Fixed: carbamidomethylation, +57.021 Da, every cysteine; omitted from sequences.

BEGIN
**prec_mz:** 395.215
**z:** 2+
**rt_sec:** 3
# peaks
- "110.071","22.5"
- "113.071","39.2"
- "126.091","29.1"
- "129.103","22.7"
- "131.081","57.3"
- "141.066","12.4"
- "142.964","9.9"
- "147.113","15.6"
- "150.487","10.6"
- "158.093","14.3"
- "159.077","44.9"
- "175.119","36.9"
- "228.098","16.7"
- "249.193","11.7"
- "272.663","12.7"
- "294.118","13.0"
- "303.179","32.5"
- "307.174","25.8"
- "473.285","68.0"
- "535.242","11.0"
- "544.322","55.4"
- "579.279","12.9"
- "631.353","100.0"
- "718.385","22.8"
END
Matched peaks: {"y5": 631.353, "y3": 473.285, "a2": 131.081, "y4": 544.322, "b2": 159.077, "y1": 175.119, "y2": 303.179, "imm. K(ac)-NH3": 126.091, "y5-H2O++": 307.174, "y6": 718.385, "b3-H2O": 228.098, "y1-NH3": 158.093, "y4++": 272.663, "b2-H2O": 141.066}
Sequence: ASSAK(ac)QR
Conf.: 90%
Lower-ranked matches: n/a
Share of listed intensity explained: 76%
Cleavages seen: 6 of 6
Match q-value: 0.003
Source protein: Albumin (ALB, P02768)
Neutral mass: 788.415 Da
Order taken from the database: none

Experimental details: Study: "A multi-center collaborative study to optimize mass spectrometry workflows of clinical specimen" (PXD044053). organism=Homo sapiens. Proteins were cut into peptides with trypsin. Ions fragmented via HCD.